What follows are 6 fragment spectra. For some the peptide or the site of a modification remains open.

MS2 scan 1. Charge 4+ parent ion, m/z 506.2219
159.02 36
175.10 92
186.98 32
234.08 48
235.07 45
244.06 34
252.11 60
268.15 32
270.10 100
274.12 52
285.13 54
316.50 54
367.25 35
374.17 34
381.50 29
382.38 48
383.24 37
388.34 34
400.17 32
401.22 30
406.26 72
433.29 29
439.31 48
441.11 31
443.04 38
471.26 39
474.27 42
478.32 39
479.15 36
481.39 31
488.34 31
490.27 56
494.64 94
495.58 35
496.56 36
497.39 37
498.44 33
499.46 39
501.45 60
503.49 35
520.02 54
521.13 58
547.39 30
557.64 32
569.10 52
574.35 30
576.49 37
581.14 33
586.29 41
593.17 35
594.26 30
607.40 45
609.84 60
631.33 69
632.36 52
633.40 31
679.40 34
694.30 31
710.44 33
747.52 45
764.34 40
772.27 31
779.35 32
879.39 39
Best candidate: unknown
Precursor neutral mass: 2020.858 Da

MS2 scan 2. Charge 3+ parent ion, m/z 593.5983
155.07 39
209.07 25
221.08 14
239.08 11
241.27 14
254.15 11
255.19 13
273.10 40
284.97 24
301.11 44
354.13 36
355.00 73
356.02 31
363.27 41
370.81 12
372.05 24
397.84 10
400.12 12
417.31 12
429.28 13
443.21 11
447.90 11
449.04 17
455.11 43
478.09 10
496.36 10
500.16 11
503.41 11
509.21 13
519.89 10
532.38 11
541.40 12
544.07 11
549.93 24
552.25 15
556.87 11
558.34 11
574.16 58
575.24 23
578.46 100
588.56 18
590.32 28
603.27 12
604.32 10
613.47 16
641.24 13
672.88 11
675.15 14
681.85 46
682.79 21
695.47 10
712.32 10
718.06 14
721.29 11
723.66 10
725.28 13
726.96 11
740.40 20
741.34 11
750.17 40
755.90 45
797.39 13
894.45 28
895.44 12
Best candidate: HYAHTDC(cam)PGHADYVK(+8)
Certainty: 0.99
Chemical formula: C71[13C]6H107N21[15N]2O24S | Explained intensity: 41% | Organism: Homo sapiens | Precursor neutral mass: 1777.773 Da
Labelled peaks:
* 155.07 = y1
* 209.07 = y3^2
* 254.15 = y2
* 255.19 = b4^2
* 273.10 = a2
* 301.11 = b2
* 354.13 = b3-H2O
* 363.27 = b6^2
* 370.81 = y6^2
* 372.05 = b3
* 417.31 = y3
* 443.21 = b7^2
* 447.90 = y8^2
* 455.11 = b12^3
* 509.21 = b4
* 532.38 = y4
* 603.27 = y5
* 672.88 = b12-H2O^2
* 681.85 = b12^2
* 725.28 = b6
* 740.40 = y6
* 741.34 = y6 iso1
* 797.39 = y7
* 894.45 = y8
* 895.44 = y8 iso1

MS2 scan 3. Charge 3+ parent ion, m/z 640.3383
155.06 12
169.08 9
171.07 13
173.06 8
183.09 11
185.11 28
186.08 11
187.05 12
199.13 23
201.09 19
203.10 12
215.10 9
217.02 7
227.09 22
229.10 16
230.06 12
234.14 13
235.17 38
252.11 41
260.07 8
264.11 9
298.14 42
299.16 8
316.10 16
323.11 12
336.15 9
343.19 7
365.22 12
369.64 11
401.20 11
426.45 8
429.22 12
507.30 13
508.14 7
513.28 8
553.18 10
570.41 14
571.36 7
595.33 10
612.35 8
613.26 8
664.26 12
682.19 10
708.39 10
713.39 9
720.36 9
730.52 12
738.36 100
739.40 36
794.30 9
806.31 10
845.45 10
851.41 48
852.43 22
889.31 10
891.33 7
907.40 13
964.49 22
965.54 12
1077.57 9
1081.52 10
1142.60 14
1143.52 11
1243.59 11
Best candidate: LDNVPHTPSSYIETLPK(+8)
Certainty: 0.99
Chemical formula: C80[13C]6H135N19[15N]2O28 | Explained intensity: 27% | Organism: Homo sapiens | Precursor neutral mass: 1917.993 Da
Labelled peaks:
* 155.06 = y1
* 183.09 = y3^2
* 201.09 = a2
* 229.10 = b2
* 235.17 = y2-NH3
* 252.11 = y2
* 298.14 = y5^2
* 343.19 = b3
* 365.22 = y3
* 595.33 = y5
* 708.39 = y6
* 730.52 = y13-H2O^2
* 1142.60 = y10
* 1143.52 = y10 iso1
* 1243.59 = y11

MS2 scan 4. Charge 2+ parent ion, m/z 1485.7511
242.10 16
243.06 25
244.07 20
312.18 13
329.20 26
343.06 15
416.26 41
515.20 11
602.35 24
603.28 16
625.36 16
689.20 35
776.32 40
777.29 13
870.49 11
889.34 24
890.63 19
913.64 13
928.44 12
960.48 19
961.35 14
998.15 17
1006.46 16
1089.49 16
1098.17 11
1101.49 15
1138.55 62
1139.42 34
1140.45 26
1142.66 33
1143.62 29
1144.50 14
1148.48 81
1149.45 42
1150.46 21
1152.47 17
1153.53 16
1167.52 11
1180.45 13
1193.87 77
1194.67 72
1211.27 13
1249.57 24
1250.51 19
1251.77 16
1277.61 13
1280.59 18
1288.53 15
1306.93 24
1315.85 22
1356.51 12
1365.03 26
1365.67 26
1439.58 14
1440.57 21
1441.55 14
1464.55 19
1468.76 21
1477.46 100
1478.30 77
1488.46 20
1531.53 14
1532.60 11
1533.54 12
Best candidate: none found
Precursor neutral mass: 2969.488 Da

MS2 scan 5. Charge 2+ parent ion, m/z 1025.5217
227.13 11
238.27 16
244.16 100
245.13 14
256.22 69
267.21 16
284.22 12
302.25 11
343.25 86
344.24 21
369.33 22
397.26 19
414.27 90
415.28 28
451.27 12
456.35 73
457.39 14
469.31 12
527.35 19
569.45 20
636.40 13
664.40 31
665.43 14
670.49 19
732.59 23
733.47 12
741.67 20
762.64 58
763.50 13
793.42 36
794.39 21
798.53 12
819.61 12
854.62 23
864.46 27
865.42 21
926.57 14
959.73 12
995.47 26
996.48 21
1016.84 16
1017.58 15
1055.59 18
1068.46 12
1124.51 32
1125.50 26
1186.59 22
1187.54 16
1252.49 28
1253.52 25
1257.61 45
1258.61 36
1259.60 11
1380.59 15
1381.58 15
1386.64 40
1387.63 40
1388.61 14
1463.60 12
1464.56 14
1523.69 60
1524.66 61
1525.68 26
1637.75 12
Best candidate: DQVAIHEAMEQQTISITK(+8)
Certainty: 0.99
Chemical formula: C80[13C]6H144N22[15N]2O31S | Explained intensity: 81% | Organism: Homo sapiens | Precursor neutral mass: 2049.029 Da
Labelled peaks:
* 227.13 = b2-NH3
* 238.27 = y2-H2O
* 244.16 = b2
* 256.22 = y2
* 343.25 = b3
* 369.33 = y3
* 397.26 = b4-NH3
* 414.27 = b4
* 415.28 = b4 iso1
* 456.35 = y4
* 457.39 = y4 iso1
* 527.35 = b5
* 569.45 = y5
* 636.40 = a6
* 664.40 = b6
* 665.43 = b6 iso1
* 670.49 = y6
* 762.64 = y13^2
* 793.42 = b7
* 794.39 = b7 iso1
* 798.53 = y7
* 854.62 = y15^2
* 864.46 = b8
* 926.57 = y8
* 995.47 = b9
* 996.48 = b9 iso1
* 1016.84 = parent-H2O^2
* 1055.59 = y9
* 1124.51 = b10
* 1125.50 = b10 iso1
* 1186.59 = y10
* 1187.54 = y10 iso1
* 1252.49 = b11
* 1253.52 = b11 iso1
* 1257.61 = y11
* 1258.61 = y11 iso1
* 1380.59 = b12
* 1381.58 = b12 iso1
* 1386.64 = y12
* 1387.63 = y12 iso1
* 1463.60 = b13-H2O
* 1523.69 = y13
* 1524.66 = y13 iso1

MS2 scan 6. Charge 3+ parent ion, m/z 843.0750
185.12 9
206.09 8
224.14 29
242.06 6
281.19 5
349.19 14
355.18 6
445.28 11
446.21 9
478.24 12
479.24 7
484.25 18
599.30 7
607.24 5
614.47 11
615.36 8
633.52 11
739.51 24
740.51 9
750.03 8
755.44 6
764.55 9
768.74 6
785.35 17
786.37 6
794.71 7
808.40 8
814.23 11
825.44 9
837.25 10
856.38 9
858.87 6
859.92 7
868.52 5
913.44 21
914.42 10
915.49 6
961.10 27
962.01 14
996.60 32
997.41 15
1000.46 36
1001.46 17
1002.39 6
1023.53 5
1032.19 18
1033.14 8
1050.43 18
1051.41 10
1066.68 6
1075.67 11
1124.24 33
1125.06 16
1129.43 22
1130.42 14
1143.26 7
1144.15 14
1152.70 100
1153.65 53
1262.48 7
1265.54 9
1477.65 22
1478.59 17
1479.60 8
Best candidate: SK(+8)GPSAAGEQEPDK(+8)ESGASVDEVAR(+10)
Certainty: 0.99
Chemical formula: C83[13C]18H165N23[15N]8O43 | Explained intensity: 69% | Organism: Homo sapiens | Precursor neutral mass: 2526.203 Da
Labelled peaks:
* 185.12 = y1
* 206.09 = b2-H2O
* 224.14 = b2
* 281.19 = b3
* 355.18 = y3
* 484.25 = y4
* 599.30 = y5
* 607.24 = b7
* 633.52 = y12^2
* 739.51 = y14^2
* 755.44 = b15-H2O^2
* 764.55 = b15^2
* 768.74 = y23^3
* 785.35 = y7
* 786.37 = y7 iso1
* 814.23 = y24^3
* 837.25 = parent-H2O^3
* 856.38 = y8
* 858.87 = y16-H2O^2
* 913.44 = y9
* 914.42 = y9 iso1
* 961.10 = y18^2
* 996.60 = y19^2
* 1000.46 = y10
* 1001.46 = y10 iso1
* 1032.19 = y20^2
* 1050.43 = b11
* 1051.41 = b11 iso1
* 1066.68 = y21-H2O^2
* 1075.67 = y21^2
* 1124.24 = y22^2
* 1129.43 = y11
* 1130.42 = y11 iso1
* 1152.70 = y23^2
* 1262.48 = b13
* 1265.54 = y12
* 1477.65 = y14
* 1478.59 = y14 iso1

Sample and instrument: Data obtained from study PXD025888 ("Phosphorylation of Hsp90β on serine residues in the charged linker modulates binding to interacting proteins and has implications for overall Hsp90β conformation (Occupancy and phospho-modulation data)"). This one is from Homo sapiens. Measured on Orbitrap Fusion. Low-resolution MS/MS; allow 0.5 m/z on fragment masses.